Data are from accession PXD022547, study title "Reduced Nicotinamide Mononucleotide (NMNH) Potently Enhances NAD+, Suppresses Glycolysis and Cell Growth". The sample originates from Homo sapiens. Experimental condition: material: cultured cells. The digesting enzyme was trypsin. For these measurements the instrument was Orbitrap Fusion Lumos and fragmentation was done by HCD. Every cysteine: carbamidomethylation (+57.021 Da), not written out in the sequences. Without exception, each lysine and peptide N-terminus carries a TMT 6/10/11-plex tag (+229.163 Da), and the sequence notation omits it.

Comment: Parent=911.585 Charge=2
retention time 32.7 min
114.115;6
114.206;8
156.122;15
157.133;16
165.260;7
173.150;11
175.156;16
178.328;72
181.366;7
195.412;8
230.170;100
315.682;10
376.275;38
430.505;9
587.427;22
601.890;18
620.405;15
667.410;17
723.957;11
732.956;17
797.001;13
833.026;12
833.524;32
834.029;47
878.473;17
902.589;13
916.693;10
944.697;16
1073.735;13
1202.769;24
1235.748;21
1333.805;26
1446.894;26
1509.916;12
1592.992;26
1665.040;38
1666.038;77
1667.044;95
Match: KKEEMLK, probability 60%; or KEKEMLK, probability 35%
The fragments do not clearly separate these candidates.
Ions assigned for the first candidate:
cleaved tag: 230.170
y(1): 376.275
b(1): 587.427
b(4)++: 601.890
y(3): 620.405
b(5)++: 667.410
b(6)++: 723.957
y(5): 878.473
precursor-H2O++: 902.589
a(2): 916.693
b(2): 944.697
b(3): 1073.735
b(4): 1202.769
y(6): 1235.748
b(5): 1333.805
b(6): 1446.894